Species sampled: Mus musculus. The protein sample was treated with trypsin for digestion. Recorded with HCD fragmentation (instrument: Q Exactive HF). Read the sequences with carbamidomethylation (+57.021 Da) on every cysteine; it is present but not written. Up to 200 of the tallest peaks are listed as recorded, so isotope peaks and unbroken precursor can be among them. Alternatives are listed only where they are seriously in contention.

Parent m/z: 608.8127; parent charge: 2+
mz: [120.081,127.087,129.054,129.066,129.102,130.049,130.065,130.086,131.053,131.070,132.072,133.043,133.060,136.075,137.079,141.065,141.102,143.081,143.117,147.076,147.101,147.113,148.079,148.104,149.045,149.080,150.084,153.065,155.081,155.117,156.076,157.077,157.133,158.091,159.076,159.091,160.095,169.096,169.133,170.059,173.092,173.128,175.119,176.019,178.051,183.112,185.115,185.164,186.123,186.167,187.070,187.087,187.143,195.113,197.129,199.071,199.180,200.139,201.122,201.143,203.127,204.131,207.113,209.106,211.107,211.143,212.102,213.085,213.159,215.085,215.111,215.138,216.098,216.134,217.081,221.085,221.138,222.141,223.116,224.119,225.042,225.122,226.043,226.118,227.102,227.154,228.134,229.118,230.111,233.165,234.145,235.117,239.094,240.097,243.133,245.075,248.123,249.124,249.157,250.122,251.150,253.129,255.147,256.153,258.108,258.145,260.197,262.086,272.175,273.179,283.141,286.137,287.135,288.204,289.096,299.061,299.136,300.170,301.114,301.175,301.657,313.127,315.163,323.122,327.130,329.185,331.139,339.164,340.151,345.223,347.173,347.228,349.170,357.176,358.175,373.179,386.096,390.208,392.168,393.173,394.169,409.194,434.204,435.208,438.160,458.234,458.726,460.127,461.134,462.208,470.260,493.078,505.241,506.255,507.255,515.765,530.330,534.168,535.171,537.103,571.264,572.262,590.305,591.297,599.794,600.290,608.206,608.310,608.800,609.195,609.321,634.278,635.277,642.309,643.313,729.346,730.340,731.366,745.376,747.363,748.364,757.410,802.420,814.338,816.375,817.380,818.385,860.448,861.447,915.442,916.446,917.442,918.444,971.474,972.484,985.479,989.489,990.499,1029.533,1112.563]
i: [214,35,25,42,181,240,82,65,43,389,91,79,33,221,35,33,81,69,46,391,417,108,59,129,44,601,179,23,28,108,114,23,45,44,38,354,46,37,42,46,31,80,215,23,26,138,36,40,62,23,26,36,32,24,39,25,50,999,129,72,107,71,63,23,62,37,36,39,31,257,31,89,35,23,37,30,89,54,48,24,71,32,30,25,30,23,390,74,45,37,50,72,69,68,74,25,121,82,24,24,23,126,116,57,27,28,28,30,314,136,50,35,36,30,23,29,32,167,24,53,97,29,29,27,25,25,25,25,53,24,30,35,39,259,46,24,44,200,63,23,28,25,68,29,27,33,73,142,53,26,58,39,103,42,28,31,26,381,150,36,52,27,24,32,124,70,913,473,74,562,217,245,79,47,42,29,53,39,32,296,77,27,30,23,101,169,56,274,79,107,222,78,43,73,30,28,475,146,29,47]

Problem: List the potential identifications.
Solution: {"NIELIEDSQR": "almost certain"}

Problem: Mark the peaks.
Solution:
- 158.091: y1-NH3
- 175.119: y1
- 200.139: a2
- 201.143: a2 M+1
- 211.107: b2-NH3
- 228.134: b2
- 329.185: a3
- 339.164: b3-H2O
- 340.151: b3-NH3
- 357.176: b3
- 373.179: y3-NH3
- 390.208: y3
- 470.260: b4
- 505.241: y4
- 634.278: y5
- 635.277: y5 M+1
- 729.346: y6-H2O
- 730.340: y6-NH3
- 747.363: y6
- 748.364: y6 M+1
- 860.448: y7
- 861.447: y7 M+1
- 971.474: y8-H2O
- 972.484: y8-H2O M+1
- 989.489: y8
- 990.499: y8 M+1